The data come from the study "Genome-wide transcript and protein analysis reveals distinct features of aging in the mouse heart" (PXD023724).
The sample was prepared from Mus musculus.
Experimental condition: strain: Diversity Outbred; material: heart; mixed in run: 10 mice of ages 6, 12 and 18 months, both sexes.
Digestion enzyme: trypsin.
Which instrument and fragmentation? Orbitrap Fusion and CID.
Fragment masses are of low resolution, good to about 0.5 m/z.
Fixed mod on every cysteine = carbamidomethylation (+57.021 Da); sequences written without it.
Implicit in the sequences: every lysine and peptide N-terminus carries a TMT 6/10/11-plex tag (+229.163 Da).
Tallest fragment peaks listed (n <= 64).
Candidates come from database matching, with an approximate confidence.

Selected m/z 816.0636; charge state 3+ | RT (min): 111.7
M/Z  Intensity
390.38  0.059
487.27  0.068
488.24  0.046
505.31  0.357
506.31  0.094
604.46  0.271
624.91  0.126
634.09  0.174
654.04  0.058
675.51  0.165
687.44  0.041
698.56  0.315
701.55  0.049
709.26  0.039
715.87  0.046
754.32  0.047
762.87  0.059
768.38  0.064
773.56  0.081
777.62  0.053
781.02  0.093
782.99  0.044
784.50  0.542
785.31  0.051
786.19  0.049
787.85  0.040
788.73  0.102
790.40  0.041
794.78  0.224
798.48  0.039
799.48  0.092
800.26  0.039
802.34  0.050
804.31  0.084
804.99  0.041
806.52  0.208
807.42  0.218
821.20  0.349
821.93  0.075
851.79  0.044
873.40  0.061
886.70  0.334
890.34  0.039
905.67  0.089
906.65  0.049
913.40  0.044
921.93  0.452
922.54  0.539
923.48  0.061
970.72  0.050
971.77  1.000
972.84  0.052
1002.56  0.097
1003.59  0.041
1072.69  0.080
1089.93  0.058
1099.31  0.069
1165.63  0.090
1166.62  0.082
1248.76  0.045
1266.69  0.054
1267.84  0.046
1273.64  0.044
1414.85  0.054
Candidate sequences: {"NLTEGEEYTFQVMAVN(deam)SAGR": 0.95}
Modified residues: deamidation on N16
Formula: C102[13C]4H165N26[15N]O37S
Precursor mass error: +0.2 ppm
Backbone bonds with an ion: 11 of 19
From protein: Titin (Ttn, A2ASS6)
Taxon: Mus musculus
Neutral mass: 2445.169 Da
Stretches of unproven order: N1-E4, G5-E7, F10-Q11, A18-R20
Explained peaks: 390.38 y4 | 487.27 y5-18 | 505.31 y5 | 506.31 y5 M+1 | 604.46 y6 | 634.09 b9^2 | 675.51 y7 | 687.44 b4 | 698.56 b10-18^2 | 806.52 y8 | 821.20 b12^2 | 886.70 b13^2 | 905.67 y9 | 906.65 y9 M+1 | 921.93 b14^2 | 971.77 b15^2 | 1002.56 b7 | 1003.59 b7 M+1 | 1072.69 b17^2 | 1165.63 b8 | 1166.62 b8 M+1 | 1248.76 b9-18 | 1266.69 b9 | 1267.84 b9 M+1